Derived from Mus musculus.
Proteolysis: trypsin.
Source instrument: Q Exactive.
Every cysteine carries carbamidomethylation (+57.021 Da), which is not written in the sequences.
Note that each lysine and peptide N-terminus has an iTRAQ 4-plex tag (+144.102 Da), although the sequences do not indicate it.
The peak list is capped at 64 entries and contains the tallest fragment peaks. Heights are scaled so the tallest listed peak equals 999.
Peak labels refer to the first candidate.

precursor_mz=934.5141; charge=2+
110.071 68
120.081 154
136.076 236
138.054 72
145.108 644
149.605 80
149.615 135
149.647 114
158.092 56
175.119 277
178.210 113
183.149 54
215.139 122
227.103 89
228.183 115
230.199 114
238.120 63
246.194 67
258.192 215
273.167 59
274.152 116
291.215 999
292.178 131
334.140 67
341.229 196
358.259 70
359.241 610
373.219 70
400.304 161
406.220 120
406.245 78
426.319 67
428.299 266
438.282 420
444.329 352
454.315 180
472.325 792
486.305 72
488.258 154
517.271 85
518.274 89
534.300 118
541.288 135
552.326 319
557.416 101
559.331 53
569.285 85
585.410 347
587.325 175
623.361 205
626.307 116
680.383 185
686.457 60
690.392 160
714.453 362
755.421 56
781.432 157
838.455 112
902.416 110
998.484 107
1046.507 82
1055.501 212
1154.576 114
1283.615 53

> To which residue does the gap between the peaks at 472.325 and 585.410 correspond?
Gap 113.085: leucine or isoleucine (L/I), residue mass 113.084.

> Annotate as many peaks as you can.
120.081	imm. F
145.108	cleaved tag
215.139	internal TL
230.199	a1+
258.192	b1+
291.215	y1+
341.229	b2-H2O+
359.241	b2+
438.282	y2+
444.329	a3+
454.315	b3-H2O+
472.325	b3+
552.326	y3+
557.416	a4+
585.410	b4+
623.361	y4+
680.383	y5+
686.457	a5+
714.453	b5+
781.432	y6+
838.455	y7+
998.484	y8+
1055.501	y9+
1154.576	y10+
1283.615	y11+

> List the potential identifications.
LTLLEVGCGTGANFK (prob. 99%)

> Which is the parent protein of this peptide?
Methyltransferase hypoxia inducible domain containing 1 (Methig1, Q76I26), residues 72 to 86 (shared; other genes: 3).